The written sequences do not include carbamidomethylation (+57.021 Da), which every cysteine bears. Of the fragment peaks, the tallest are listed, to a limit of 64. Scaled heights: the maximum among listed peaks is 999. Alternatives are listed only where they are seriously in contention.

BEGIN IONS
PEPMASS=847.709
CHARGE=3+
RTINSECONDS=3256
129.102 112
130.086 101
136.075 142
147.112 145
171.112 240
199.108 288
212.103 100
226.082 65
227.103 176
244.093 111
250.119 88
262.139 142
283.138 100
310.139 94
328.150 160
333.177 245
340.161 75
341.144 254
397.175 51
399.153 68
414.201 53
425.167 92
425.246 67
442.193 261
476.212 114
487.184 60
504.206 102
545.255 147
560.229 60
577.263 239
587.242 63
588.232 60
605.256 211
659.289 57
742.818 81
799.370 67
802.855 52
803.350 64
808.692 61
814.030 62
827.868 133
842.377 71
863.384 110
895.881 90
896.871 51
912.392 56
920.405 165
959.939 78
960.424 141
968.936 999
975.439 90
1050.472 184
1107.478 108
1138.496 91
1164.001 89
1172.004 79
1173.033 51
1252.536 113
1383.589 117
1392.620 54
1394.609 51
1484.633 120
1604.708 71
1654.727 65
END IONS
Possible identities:
- TPENYPNAGLTMNYCRNPDADK (confident, 99%)
PTMs: only the fixed ones | Monoisotopic mass: 2540.1060 Da | Backbone bonds with an ion: 19 of 21 | Protein match: Plasminogen (PLG, P00747) | Protein positions: 412-433
Marked peaks: 968.936 y17++ | 199.108 b2+ | 442.193 b4+ | 341.144 int(PEN) | 333.177 y3+ | 171.112 a2+ | 577.263 a5+ | 605.256 b5+ | 1050.472 y18++ | 227.103 int(PE) | 920.405 y16++ | 328.150 b3+ | 545.255 y5+ | 147.112 y1+ | 136.075 Imm-Y | 262.139 y2+ | 960.424 y17-NH3++ | 827.868 y14++ | 1484.633 y12+ | 1383.589 y11+ | 1252.536 y10+ | 129.102 y1-H2O+ | 244.093 int(EN) | 863.384 y15++ | 1107.478 y19++ | 504.206 int(PENY) | 130.086 y1-NH3+ | 212.103 int(PN) | 283.138 int(PNA) | 310.139 b3-H2O+ | 425.167 b4-NH3+ | 1138.496 y9+ | 975.439 y8+ | 742.818 y12++ | 1172.004 y20++ | 959.939 y17-H2O++ | 340.161 int(PNAG) | 399.153 int(PDAD) | 799.370 y13++ | 1654.727 y14+ | 226.082 int(EN-H2O) | 587.242 b5-H2O+ | 814.030 y21+++ | 588.232 b5-NH3+ | 659.289 y6+ | 414.201 a4+

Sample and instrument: The specimen is from Homo sapiens. Sample conditions: material: L-PRF conditioned medium; extract: conditioned medium, 3 kDa ultrafiltration. Digest: trypsin. Mass spectrometer: LTQ Orbitrap Elite. Fragmentation method: HCD.